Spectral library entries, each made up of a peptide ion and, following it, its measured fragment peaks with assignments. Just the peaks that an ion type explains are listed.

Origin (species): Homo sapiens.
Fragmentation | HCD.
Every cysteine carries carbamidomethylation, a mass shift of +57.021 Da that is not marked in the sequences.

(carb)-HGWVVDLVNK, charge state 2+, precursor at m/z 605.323
129.102 100 y1-H2O
130.086 27 y1-NH3
147.113 61 y1
153.077 54 a1
181.072 39 b1
238.093 33 b2
243.145 10 y2-H2O
244.129 30 y2-NH3
261.156 88 y2
314.171 16 internal VVD
328.186 22 internal VDL
343.176 17 internal GWV
360.224 25 y3
396.178 9 a3
424.172 18 b3
427.255 16 internal VVDL
473.307 23 y4
523.241 16 b4
588.335 13 y5
687.404 25 y6
737.336 19 b6
786.471 22 y7
972.553 11 y8
1029.571 22 y9
Chance of being right: 99%

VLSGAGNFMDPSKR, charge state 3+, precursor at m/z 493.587
120.081 21 immonium F
129.066 3 internal GA
145.061 11 internal SG
172.072 3 internal GN
173.129 4 internal LS-CO
175.120 17 y1
185.166 70 a2
201.124 4 internal LS
213.160 24 b2
216.099 12 internal SGA
244.152 5 y4^2
273.120 4 internal SGAG
319.141 3 internal GNF
440.723 4 y7^2
470.274 5 y4-NH3
487.301 100 y4
497.745 6 y8^2
526.256 19 y9^2
561.776 10 y10^2
590.283 14 y11^2
602.328 23 y5
624.795 4 y12-H2O^2
625.289 14 y12-NH3^2
633.800 62 y12^2
681.338 5 y13-H2O^2
690.340 9 y13^2
733.369 34 y6
880.438 24 y7
994.480 7 y8
1034.476 6 y9-NH3
1051.504 15 y9
Chance of being right: 99%